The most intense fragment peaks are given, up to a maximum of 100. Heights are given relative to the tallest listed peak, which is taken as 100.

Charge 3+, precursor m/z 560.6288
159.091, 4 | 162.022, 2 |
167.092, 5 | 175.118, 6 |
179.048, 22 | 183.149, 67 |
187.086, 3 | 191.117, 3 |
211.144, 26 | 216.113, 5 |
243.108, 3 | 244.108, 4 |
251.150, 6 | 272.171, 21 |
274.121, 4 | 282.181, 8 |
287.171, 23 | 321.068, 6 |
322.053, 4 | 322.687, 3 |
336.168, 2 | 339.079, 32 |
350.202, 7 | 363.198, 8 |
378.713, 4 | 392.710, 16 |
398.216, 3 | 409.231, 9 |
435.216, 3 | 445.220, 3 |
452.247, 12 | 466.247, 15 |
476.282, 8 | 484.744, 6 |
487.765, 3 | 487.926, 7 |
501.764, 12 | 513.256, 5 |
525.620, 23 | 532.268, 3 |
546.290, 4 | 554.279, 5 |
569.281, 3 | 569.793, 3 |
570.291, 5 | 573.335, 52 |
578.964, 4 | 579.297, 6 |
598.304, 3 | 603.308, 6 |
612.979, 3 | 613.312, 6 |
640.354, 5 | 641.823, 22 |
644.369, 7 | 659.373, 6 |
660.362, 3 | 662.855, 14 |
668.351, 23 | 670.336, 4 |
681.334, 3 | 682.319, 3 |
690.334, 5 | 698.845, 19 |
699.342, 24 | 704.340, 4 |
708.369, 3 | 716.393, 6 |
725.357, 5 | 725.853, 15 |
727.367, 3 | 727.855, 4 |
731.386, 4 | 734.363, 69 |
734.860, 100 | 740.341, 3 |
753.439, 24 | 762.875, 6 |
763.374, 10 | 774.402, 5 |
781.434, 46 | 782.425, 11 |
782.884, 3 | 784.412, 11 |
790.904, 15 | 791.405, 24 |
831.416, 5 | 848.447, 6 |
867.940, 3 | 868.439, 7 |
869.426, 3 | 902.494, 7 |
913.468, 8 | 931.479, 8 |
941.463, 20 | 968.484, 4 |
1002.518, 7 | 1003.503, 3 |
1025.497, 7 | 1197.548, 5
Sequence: LHFFM[Carbamidomethyl]VGFAPLTSR
Est. probability: 0.40
Precursor neutral mass: 1678.865 Da
Peak labels:
175.118  y1
251.150  b2
287.171  y5 2+
322.687  y6 2+
363.198  y3
398.216  b3
445.220  b7 2+
476.282  y4
554.279  b9 2+
573.335  y5
641.823  y11 2+
644.369  y6
774.402  y7-NH3
848.447  y8

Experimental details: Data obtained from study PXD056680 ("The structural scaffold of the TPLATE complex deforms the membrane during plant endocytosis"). The biological material was derived from Arabidopsis thaliana. The protease used was trypsin.